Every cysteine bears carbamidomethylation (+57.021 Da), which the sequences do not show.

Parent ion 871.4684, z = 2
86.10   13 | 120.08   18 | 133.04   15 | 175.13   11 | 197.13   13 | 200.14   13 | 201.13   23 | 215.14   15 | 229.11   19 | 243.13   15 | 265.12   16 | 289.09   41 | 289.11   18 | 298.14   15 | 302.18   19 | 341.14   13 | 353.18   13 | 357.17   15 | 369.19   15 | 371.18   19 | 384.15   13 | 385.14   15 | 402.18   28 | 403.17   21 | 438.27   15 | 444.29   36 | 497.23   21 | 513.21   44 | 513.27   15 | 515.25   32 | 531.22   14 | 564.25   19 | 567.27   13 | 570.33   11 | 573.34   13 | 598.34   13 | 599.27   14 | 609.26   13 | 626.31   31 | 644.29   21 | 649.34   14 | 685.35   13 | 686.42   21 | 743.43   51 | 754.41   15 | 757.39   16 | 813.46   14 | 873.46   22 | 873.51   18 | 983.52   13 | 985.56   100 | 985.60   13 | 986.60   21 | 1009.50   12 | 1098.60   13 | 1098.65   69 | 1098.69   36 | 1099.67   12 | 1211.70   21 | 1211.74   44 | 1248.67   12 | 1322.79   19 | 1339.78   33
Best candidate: ELCQLLLEGLEGVLR - 90%
Intensity explained: 45%; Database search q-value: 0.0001; Species: Homo sapiens; Precursor neutral mass: 1740.922 Da; Order not shown by the fragments: E1-L2, L7-E8, G12-R15
Annotation:
86.10	immonium L/I
215.14	a(2)
243.13	b(2)
402.18	internal-LCQ
403.17	b(3)
444.29	y(4)
513.21	b(4)-H2O
531.22	b(4)
573.34	y(5)
626.31	b(5)-H2O
644.29	b(5)
686.42	y(6)
743.43	y(7)
757.39	b(6)
985.56	y(9)
1098.65	y(10)
1211.74	y(11)
1322.79	y(12)-NH3
1339.78	y(12)

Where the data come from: The sample was prepared from Homo sapiens. Tryptic digest of 4 µg cell lysate injected directly onto a 2 m, 100 µm i.d. monolithic silica C18 capillary column; 8 h gradient at 500 nL/min; TripleTOF 5600; triplicate measurements. The sample: strain: induced pluripotent stem cell line 606A1, passage 46; material: cell lysate. The protease here was trypsin. Run on TripleTOF 5600.